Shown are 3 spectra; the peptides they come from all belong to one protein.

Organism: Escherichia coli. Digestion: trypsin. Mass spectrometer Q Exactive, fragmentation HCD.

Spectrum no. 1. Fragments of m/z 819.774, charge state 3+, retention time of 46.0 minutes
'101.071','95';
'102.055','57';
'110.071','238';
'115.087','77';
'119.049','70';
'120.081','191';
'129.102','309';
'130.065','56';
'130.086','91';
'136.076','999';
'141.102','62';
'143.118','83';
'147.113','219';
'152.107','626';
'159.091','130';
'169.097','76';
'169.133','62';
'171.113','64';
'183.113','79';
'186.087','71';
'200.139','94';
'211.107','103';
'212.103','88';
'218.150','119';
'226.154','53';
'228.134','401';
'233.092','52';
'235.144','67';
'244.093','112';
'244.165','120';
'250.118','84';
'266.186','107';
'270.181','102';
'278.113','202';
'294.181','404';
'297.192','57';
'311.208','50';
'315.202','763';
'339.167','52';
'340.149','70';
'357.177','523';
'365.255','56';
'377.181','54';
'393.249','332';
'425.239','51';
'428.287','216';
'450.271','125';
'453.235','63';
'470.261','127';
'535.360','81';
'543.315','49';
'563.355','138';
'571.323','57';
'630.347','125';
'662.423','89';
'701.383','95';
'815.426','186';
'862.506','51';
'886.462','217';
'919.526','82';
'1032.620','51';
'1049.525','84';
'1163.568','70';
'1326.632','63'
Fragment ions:
* 102.055 = imm. E
* 129.102 = y1-H2O
* 130.086 = y1-NH3
* 136.076 = imm. Y
* 141.102 = int(PA-CO)
* 143.118 = int(GI-CO)
* 147.113 = y1
* 169.097 = int(PA)
* 171.113 = int(GI)
* 186.087 = int(AN)
* 200.139 = a2
* 211.107 = b2-NH3
* 218.150 = y2
* 228.134 = b2
* 244.093 = int(NE)
* 250.118 = int(YN-CO)
* 266.186 = int(PK(cr)-CO)
* 270.181 = int(VGI)
* 278.113 = int(YN)
* 294.181 = int(PK(cr))
* 297.192 = y3-H2O
* 315.202 = y3
* 339.167 = b3-H2O
* 340.149 = b3-NH3
* 357.177 = b3
* 377.181 = int(VYN)
* 393.249 = int(PK(cr)V)
* 428.287 = y4
* 450.271 = int(PK(cr)VG)
* 453.235 = b4-NH3
* 470.261 = b4
* 543.315 = y5
* 563.355 = int(PK(cr)VGI)
* 630.347 = y6
* 662.423 = int(PK(cr)VGIV)
* 701.383 = y7
* 815.426 = y8
* 862.506 = b7
* 886.462 = y9
* 919.526 = b8
* 1049.525 = y10
* 1163.568 = y11
* 1326.632 = y12
Ranking:
1. LNELPK(cr)VGIVYNYANASDLPAK: confident

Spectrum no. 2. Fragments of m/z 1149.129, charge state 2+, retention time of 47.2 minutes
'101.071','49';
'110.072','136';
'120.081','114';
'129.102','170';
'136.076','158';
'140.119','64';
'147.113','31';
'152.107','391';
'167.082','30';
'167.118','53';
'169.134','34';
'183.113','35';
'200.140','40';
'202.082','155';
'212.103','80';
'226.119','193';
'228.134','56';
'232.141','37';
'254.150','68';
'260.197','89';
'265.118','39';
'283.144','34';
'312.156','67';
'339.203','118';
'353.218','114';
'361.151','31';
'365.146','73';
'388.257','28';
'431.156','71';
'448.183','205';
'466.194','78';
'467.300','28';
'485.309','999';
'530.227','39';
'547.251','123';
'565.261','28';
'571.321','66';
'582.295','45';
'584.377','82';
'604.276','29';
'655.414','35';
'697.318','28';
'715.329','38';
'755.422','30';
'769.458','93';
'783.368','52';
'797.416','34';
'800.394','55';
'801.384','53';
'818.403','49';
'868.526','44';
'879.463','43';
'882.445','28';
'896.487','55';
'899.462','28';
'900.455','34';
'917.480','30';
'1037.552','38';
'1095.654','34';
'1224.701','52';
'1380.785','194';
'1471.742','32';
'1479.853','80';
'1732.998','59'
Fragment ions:
* 101.071 = imm. Q
* 129.102 = y1-H2O
* 136.076 = imm. Y
* 147.113 = y1
* 200.140 = int(NL-CO)
* 202.082 = b2
* 226.119 = int(PQ)
* 228.134 = int(NL)
* 254.150 = int(GK(cr))
* 260.197 = y2
* 265.118 = int(YT)
* 339.203 = int(PQL)
* 353.218 = int(VGK(cr))
* 365.146 = b3
* 388.257 = y3
* 448.183 = b4-H2O
* 466.194 = b4
* 467.300 = y4-H2O
* 485.309 = y4
* 547.251 = b5-H2O
* 565.261 = b5
* 584.377 = y5
* 604.276 = b6-H2O
* 655.414 = y6
* 769.458 = y7
* 800.394 = b7-H2O
* 801.384 = b7-NH3
* 818.403 = b7
* 868.526 = y8
* 899.462 = b8-H2O
* 900.455 = b8-NH3
* 917.480 = b8
* 1095.654 = y10
* 1224.701 = y11
* 1380.785 = y13
* 1479.853 = y14
* 1732.998 = y16
Ranking:
1. SNYTVGK(cr)VGVENLVNAVPQLK: confident

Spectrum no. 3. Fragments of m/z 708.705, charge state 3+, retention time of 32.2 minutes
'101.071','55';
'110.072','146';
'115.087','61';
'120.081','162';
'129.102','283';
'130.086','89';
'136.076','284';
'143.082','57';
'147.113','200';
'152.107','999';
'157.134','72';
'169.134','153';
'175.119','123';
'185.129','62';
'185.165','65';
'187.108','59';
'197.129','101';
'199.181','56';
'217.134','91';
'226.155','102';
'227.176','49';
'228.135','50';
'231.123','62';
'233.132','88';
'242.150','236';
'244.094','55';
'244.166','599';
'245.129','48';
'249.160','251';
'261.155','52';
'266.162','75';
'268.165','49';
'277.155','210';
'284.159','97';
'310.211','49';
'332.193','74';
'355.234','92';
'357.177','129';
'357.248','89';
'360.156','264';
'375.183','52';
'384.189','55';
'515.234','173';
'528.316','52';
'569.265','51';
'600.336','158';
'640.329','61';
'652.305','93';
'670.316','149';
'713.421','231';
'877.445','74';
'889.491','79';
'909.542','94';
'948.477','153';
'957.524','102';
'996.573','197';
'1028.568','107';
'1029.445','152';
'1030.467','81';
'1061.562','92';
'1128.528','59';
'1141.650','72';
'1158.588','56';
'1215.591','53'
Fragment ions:
* 110.072 = imm. H
* 120.081 = imm. F
* 129.102 = y1-H2O
* 130.086 = y1-NH3
* 147.113 = y1
* 226.155 = y2-H2O
* 244.166 = y2
* 266.162 = b2
* 357.177 = int(LNE)
* 357.248 = y3
* 360.156 = int(PFD)
* 375.183 = b7-H2O(2+)
* 384.189 = b7(2+)
* 515.234 = b9(2+)
* 569.265 = b5
* 600.336 = y5
* 652.305 = b6-H2O
* 670.316 = b6
* 713.421 = y6
* 909.542 = y7
* 996.573 = y8
* 1128.528 = b10
Ranking:
1. KHTSDTPFDVSK(cr)LNELPK: confident

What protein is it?
L-asparaginase 2 (ansB, P00805).

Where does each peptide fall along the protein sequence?
SNYTVGKVGVENLVNAVPQLK (45-65), KHTSDTPFDVSKLNELPK (218-235), LNELPKVGIVYNYANASDLPAK (230-251).

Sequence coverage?
Of the 348 residues in the protein, the peptides cover 55, or 16%.